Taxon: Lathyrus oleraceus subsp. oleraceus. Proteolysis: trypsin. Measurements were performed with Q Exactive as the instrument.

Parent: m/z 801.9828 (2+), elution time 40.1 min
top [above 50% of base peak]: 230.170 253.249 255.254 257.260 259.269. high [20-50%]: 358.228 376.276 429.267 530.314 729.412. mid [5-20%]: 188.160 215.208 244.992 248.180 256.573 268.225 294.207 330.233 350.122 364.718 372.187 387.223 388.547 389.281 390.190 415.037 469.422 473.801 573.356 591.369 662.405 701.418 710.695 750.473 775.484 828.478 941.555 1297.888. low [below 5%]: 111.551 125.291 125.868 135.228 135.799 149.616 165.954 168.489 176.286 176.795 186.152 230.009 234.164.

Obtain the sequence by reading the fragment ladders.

The precursor has m/z 801.9828 and charge 2+, which gives a neutral mass of 1601.951 Da.

y series, reading in from the C-terminus, initial value water plus a proton (19.018):
y1 376.276: +357.258 = K(+229.16)
y3 591.369: +215.093 = possibly N + T, or Q + S
y4 662.405: +71.036 = A
y5 775.484: +113.079 = L/I
Remaining mass between the last y ion and MH+: 827.47 = an open gap

Reading the b ions from the N-terminus, with a proton (1.007) as the start:
b1 358.228: +357.221 = Q with the terminal +229.16
b2 429.267: +71.039 = A
b3 530.314: +101.047 = T
b5 729.412: +199.098 = possibly A + Q
b6 828.478: +99.066 = V
b7 941.555: +113.077 = L/I

So far the sequence reads (tmt)-QAT(199.098 Da)VLA(215.093 Da)K(tmt), with masses in place of the unread parts. Any L could be I.

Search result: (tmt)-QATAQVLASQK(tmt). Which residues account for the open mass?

199.098 Da is AQ, whose residues add up to 199.096.
215.093 Da is SQ, whose residues add up to 215.091.
The whole peptide comes to 1601.951 Da, against 1601.951 measured.

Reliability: almost certain
What each peak is:
y1	376.28
y3	591.37
y4	662.41
y5	775.48
b1	358.23
b2	429.27
b3	530.31
b5	729.41
b6	828.48
b7	941.56
y3-H2O	573.36
a1	330.23
a5	701.42
internal-ATAQ	372.19
cleaved tag	230.17